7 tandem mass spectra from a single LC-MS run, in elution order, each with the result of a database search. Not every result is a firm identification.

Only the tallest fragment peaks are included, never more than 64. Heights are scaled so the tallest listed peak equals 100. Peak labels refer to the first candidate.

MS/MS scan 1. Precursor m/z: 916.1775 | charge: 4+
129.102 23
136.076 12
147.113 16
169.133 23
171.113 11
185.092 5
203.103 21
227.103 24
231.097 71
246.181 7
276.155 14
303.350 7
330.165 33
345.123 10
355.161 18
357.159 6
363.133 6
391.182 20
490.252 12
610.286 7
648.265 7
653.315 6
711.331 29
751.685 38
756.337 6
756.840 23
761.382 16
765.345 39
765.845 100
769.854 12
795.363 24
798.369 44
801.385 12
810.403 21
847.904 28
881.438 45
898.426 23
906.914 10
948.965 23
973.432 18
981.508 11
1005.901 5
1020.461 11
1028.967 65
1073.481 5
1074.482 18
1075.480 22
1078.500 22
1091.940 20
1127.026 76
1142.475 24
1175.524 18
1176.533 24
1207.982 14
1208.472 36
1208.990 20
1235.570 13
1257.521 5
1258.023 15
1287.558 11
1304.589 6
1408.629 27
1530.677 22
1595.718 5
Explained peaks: 129.102 -> y1-H2O | 136.076 -> Y immonium | 147.113 -> y1 | 246.181 -> y2 | 345.123 -> b4-H2O | 357.159 -> int(PVC[Carbamidomethyl]) | 363.133 -> b4 | 490.252 -> y4 | 648.265 -> b7 | 751.685 -> y21+++ | 769.854 -> y14++ | 798.369 -> y15++ | 847.904 -> y16++ | 898.426 -> y17++ | 1020.461 -> y19-NH3++ | 1028.967 -> y19++ | 1078.500 -> y20++ | 1127.026 -> y21++ | 1408.629 -> b14 | 1595.718 -> y15
Ranking:
1. ASGM[Oxidation]EGVKPGVYSEPVC[Carbamidomethyl]TTVGSQDTTGAMTRDEVK with an M+1 precursor (prob. 0.90)
Chemical formula: C150H246N42O58S3; Calculated mass: 3659.6753 Da; Cleavages seen: 12 of 34

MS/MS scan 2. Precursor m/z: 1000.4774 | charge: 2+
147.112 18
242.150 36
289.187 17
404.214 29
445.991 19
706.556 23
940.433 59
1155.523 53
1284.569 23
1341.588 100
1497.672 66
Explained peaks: 147.112 -> y1 | 242.150 -> b3 | 289.187 -> y3 | 404.214 -> y4 | 1155.523 -> y12 | 1284.569 -> y13 | 1341.588 -> y14 | 1497.672 -> y16
Ranking:
1. GLALM[Oxidation]GVGESTGNSAAYDAAK with an M+1 precursor (prob. 0.90)
Chemical formula: C83H135N23O32S; Calculated mass: 1997.9364 Da; Cleavages seen: 8 of 20

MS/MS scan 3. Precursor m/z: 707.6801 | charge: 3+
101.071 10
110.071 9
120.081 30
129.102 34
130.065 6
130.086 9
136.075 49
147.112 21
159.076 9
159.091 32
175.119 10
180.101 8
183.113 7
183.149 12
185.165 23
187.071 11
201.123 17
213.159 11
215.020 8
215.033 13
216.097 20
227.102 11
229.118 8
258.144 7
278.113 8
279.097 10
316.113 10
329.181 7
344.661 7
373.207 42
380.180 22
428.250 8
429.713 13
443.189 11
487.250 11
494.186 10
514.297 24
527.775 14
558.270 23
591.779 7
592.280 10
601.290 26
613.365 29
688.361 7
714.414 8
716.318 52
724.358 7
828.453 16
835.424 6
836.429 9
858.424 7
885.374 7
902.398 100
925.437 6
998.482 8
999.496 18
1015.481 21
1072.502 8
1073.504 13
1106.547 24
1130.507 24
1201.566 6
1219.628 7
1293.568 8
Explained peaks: 129.102 -> y1-H2O | 130.086 -> y1-NH3 | 136.075 -> Y immonium | 147.112 -> y1 | 159.076 -> int(SA) | 159.091 -> W immonium | 183.113 -> int(VT-H2O) | 185.165 -> int(LV-CO) | 201.123 -> int(VT) | 213.159 -> int(LV) | 216.097 -> int(TN) | 227.102 -> int(PE) | 229.118 -> int(DI) | 258.144 -> y2-H2O | 278.113 -> int(NY) | 279.097 -> int(YD) | 329.181 -> int(GSAL) | 373.207 -> y3 | 428.250 -> int(LVTN) | 443.189 -> y7-NH3++ | 487.250 -> y4 | 494.186 -> int(TNYD) | 514.297 -> b6 | 601.290 -> y5 | 613.365 -> b7 | 714.414 -> b8 | 716.318 -> y6 | 828.453 -> b9 | 885.374 -> y7-NH3 | 902.398 -> y7 | 1015.481 -> y8 | 1106.547 -> b11 | 1130.507 -> y9 | 1219.628 -> b12 | 1293.568 -> y10
Ranking:
1. GKGSALVTNYDIWN[Deamidated]NNPEK (prob. 0.85)
2. GKGSALVTNYDIWNN[Deamidated]NPEK (prob. 0.10)
Chemical formula: C93H141N25O32; Calculated mass: 2120.0174 Da; Cleavages seen: 12 of 18

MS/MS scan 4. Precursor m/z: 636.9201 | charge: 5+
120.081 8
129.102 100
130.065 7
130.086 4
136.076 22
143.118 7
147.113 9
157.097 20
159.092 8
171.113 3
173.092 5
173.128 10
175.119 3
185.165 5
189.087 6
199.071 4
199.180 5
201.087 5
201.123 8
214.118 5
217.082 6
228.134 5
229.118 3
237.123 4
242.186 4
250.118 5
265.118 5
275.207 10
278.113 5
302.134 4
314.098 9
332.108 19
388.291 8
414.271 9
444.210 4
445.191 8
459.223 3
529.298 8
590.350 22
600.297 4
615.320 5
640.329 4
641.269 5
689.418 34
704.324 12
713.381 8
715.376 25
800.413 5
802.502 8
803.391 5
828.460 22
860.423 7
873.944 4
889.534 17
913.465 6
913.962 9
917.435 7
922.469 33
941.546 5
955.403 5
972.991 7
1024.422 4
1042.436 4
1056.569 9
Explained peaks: 120.081 -> F immonium | 129.102 -> a2 | 130.086 -> y1-NH3 | 136.076 -> Y immonium | 143.118 -> int(VA-CO) | 147.113 -> y1 | 157.097 -> b2 | 159.092 -> W immonium | 171.113 -> int(VA) | 173.092 -> int(AE-CO) | 173.128 -> int(SI-CO) | 201.087 -> int(AE) | 201.123 -> int(SI) | 228.134 -> b3 | 229.118 -> int(DI) | 237.123 -> int(YT-CO) | 242.186 -> int(IK) | 250.118 -> int(NY-CO) | 265.118 -> int(YT) | 275.207 -> y2 | 278.113 -> int(NY) | 302.134 -> int(VSD) | 388.291 -> y3 | 590.350 -> y5 | 615.320 -> y16+++ | 689.418 -> y6 | 800.413 -> y14++ | 802.502 -> y7 | 873.944 -> y15++ | 889.534 -> y8 | 913.465 -> y16-H2O++ | 913.962 -> y16-NH3++ | 922.469 -> y16++ | 972.991 -> y17++
Ranking:
1. GVAEEDIMINYTPFGHADW[Oxidation]QSIVSDIKK with an M+1 precursor (prob. 0.65)
2. GVAEEDIMINYTPFGH[Oxidation]ADWQSIVSDIKK with an M+1 precursor (prob. 0.25)

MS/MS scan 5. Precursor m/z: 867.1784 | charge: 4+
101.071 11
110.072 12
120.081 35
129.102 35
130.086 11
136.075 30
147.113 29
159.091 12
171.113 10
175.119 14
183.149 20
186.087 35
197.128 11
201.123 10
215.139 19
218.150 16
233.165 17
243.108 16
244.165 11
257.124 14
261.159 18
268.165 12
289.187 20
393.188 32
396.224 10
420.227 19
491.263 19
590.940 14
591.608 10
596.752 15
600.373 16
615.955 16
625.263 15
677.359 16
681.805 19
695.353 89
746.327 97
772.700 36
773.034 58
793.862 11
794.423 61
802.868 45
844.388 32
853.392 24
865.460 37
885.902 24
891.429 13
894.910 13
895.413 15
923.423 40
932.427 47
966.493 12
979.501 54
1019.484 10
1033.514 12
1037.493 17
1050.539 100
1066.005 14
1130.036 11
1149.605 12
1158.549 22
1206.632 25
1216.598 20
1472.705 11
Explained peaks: 101.071 -> Q immonium | 110.072 -> H immonium | 120.081 -> F immonium | 129.102 -> y1-H2O | 130.086 -> y1-NH3 | 136.075 -> Y immonium | 147.113 -> y1 | 171.113 -> a2 | 201.123 -> y2-NH3 | 218.150 -> y2 | 243.108 -> int(GQG) | 257.124 -> int(ANA) | 268.165 -> int(GPL) | 289.187 -> y3 | 393.188 -> b4 | 396.224 -> int(PLGQ) | 420.227 -> y4 | 491.263 -> y5 | 596.752 -> b11++ | 625.263 -> b12++ | 695.353 -> y7 | 794.423 -> y8 | 865.460 -> y9 | 979.501 -> y10 | 1033.514 -> y11-NH3 | 1050.539 -> y11
Ranking:
1. TPGHPEYGHTDGVEITTGPLGQGIANAVGFAMAAK with an M+1 precursor (prob. 0.90)
Chemical formula: C152H234N42O49S; Calculated mass: 3463.6831 Da; Cleavages seen: 13 of 34

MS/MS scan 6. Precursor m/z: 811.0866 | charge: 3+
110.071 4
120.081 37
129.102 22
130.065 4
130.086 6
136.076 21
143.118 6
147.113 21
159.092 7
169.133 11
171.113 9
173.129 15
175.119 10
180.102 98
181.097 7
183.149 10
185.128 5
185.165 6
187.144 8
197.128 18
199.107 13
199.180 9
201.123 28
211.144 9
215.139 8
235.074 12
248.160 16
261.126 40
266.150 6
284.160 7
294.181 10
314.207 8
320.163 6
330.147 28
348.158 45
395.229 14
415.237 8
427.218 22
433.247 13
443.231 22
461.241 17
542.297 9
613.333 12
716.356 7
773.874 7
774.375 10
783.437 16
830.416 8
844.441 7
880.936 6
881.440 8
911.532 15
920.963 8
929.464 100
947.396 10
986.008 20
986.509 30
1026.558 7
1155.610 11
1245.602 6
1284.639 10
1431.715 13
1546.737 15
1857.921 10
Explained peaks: no ion series assigned
Ranking: unknown

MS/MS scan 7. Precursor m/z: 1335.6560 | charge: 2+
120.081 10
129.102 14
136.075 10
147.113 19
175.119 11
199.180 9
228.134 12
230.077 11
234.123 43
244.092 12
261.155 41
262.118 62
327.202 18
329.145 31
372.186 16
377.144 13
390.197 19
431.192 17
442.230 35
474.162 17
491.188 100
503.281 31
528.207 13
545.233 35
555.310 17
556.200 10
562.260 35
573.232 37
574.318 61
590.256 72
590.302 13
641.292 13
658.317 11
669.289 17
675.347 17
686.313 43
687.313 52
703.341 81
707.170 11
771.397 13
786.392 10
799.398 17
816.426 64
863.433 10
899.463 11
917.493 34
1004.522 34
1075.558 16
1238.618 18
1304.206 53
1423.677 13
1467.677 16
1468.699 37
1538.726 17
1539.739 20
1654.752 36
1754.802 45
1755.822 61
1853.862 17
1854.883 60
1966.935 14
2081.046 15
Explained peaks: 120.081 -> F immonium | 129.102 -> y1-H2O | 136.075 -> Y immonium | 147.113 -> y1 | 230.077 -> int(ND) | 234.123 -> a2 | 244.092 -> int(EN) | 261.155 -> y2 | 262.118 -> b2 | 329.145 -> int(NDV) | 372.186 -> y3-H2O | 377.144 -> int(FND) | 390.197 -> y3 | 442.230 -> int(NDVL) | 474.162 -> b4-NH3 | 491.188 -> b4 | 503.281 -> y4 | 562.260 -> a5 | 573.232 -> b5-NH3 | 574.318 -> y5 | 590.256 -> b5 | 675.347 -> a6 | 686.313 -> b6-NH3 | 687.313 -> b6-NH3 13C | 703.341 -> b6 | 799.398 -> b7-NH3 | 816.426 -> b7 | 1075.558 -> y10 | 1238.618 -> y11 | 1538.726 -> y14 | 1539.739 -> y14 13C | 1754.802 -> y16 | 1853.862 -> y17 | 1966.935 -> b18
Ranking:
1. NFNDVLIVTDANDYSSVVEALENK with an M+1 precursor (prob. 0.99)
Chemical formula: C116H181N29O43; Calculated mass: 2668.2868 Da; Cleavages seen: 15 of 23

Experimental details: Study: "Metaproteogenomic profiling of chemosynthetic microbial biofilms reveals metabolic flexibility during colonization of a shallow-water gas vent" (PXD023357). Sample details: organism: microbial mat metagenome (Epsilon- and Gammaproteobacteria); material: filamentous microbial biofilm; setting: shallow-water marine gas vent, about 3 m depth; extract: total protein, Laemmli buffer and urea, in-gel trypsin digest; method: label-free nanoLC-MS/MS, C18, Q Exactive HF, data-dependent acquisition. The proteins had been digested by trypsin.